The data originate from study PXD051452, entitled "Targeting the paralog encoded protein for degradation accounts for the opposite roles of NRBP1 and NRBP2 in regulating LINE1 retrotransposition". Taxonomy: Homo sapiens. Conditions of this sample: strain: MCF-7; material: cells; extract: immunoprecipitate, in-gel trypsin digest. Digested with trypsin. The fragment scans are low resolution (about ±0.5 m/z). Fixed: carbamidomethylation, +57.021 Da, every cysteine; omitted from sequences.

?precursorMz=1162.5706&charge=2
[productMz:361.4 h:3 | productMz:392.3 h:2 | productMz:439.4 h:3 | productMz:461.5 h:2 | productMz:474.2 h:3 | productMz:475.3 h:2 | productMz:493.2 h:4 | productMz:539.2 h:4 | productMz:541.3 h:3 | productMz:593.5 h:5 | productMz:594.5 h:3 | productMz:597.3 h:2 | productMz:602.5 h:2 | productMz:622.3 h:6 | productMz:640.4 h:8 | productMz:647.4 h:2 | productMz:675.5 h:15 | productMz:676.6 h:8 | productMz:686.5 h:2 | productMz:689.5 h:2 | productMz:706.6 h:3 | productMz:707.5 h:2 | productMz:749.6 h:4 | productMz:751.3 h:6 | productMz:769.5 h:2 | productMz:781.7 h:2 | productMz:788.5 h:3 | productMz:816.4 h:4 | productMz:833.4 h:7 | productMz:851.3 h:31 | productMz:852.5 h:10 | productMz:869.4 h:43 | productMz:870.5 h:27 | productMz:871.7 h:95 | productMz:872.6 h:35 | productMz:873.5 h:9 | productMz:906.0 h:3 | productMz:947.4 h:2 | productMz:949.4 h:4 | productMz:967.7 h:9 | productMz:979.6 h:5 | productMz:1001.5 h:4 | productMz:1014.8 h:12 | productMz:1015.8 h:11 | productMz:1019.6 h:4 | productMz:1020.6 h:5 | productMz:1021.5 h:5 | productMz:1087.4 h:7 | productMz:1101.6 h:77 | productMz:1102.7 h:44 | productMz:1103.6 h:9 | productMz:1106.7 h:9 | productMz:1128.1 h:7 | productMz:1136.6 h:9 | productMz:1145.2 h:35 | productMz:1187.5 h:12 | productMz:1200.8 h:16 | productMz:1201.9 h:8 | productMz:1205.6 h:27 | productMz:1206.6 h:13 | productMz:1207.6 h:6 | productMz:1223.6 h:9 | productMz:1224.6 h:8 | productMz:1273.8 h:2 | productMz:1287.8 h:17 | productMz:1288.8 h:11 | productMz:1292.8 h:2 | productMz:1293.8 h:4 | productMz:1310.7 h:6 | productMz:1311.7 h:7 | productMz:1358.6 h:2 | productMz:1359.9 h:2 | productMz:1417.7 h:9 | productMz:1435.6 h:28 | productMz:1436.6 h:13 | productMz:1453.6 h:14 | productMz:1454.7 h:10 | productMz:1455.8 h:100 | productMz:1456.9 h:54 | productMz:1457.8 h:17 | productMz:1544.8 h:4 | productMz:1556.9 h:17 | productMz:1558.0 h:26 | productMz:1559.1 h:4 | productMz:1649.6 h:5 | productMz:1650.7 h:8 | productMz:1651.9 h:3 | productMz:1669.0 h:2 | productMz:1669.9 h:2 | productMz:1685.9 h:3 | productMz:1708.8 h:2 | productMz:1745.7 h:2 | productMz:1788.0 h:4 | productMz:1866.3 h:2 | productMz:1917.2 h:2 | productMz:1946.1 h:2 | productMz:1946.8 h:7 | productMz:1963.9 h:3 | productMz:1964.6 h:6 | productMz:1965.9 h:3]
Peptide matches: no peptide assigned